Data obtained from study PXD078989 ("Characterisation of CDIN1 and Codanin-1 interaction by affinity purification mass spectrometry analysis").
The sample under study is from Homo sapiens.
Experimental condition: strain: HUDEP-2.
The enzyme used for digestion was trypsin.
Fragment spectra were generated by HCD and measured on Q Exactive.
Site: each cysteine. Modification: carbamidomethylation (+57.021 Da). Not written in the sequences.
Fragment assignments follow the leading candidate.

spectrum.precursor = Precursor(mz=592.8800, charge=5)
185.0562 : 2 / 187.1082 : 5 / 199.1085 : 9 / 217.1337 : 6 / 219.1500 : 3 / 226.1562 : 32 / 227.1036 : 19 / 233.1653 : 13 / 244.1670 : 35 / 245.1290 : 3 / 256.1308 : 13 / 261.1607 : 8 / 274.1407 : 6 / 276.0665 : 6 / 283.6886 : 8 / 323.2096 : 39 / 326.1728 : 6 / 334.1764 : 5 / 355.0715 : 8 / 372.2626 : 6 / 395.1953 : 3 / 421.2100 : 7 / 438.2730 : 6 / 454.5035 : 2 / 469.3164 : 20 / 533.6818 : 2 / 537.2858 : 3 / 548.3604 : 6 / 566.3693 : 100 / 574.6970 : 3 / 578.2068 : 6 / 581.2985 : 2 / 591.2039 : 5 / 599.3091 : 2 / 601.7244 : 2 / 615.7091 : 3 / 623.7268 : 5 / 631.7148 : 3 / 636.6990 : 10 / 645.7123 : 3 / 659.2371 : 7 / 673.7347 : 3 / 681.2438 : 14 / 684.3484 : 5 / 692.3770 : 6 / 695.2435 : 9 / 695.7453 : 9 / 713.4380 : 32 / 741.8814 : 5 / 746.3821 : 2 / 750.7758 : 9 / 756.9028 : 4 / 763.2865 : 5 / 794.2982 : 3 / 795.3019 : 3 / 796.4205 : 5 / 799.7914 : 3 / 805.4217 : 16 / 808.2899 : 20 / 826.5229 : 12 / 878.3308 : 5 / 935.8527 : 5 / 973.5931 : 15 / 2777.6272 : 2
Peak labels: 244.1670 is y2 +PK; 372.2626 is y3 +K; 469.3164 is y4 +P; 566.3693 is y5 +P; 283.6886 is y5^2; 713.4380 is y6 +F; 826.5229 is y7 +I; 973.5931 is y8 +F; 756.9028 is y13^2; 805.4217 is y14^2 +P; 537.2858 is y14^3; 276.0665 is b2 +DC; 808.2899 is b13^2; 226.1562 is y2-18; 796.4205 is y14-18^2; 935.8527 is b16-18^2; 187.1082 is VS internal; 217.1337 is FP-28 internal; 233.1653 is FI-28 internal; 245.1290 is FP internal; 256.1308 is VSS-18 internal; 261.1607 is FI internal; 274.1407 is VSS internal; 323.2096 is PPK internal; 334.1764 is SVF internal; 421.2100 is SSVF internal
Putative peptide: DCGCKPCICTVPEVSSVFIFPPKPK with a calcium ion in place of two protons (+37.947 Da); the site is not settled - 40%